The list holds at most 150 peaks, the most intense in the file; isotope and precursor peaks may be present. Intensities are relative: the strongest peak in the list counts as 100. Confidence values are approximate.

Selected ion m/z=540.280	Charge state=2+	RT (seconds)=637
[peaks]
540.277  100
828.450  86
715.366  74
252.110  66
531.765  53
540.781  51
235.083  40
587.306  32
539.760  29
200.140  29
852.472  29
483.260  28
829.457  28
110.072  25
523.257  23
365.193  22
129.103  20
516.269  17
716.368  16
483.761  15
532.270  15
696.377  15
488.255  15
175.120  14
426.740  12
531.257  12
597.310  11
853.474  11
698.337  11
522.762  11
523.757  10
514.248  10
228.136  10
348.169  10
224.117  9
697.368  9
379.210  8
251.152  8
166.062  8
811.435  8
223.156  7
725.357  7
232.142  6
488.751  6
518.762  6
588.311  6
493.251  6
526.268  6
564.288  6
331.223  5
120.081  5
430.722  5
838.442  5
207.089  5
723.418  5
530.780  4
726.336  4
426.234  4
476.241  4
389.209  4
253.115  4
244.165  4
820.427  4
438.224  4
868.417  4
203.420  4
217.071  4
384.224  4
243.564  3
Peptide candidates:
  NHLQAHFGR (prob. 99%)
Intensity explained: 67%
Cleavages seen: 8 of 8
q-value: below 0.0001
Protein match: Superfamily II DNA or RNA helicase, SNF2 family (SAMN02745219_02392, A0A1M6IPZ6)
Order taken from the database: none
Assignments: H immonium 110.072, F immonium 120.081, y1 175.120, int. HL-28 223.156, a2 224.117, y2 232.142, b2-17 235.083, int. HL 251.152, b2 252.110, b2+i 253.115, b3-17 348.169, b3 365.193, y3 379.210, y8(2+) 483.260, y8(2+)+i 483.761, b4 493.251, y4 516.269, precursor-17(2+) 531.765, precursor-17(2+)+i 532.270, precursor(2+) 540.277, precursor(2+)+i 540.781, b5 564.288, y5 587.306, y5+i 588.311, y6-17 698.337, y6 715.366, y6+i 716.368, y7 828.450, y7+i 829.457
Likely also present: NIGVVAHGGAGK [z=2] - b2 228.136, b4 384.224, y7 597.310, y8 696.377, y10 852.472

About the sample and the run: The sample was obtained from Desulfofundulus sp. TPOSR. Enzyme: trypsin. Acquired on Orbitrap Exploris 480 with HCD.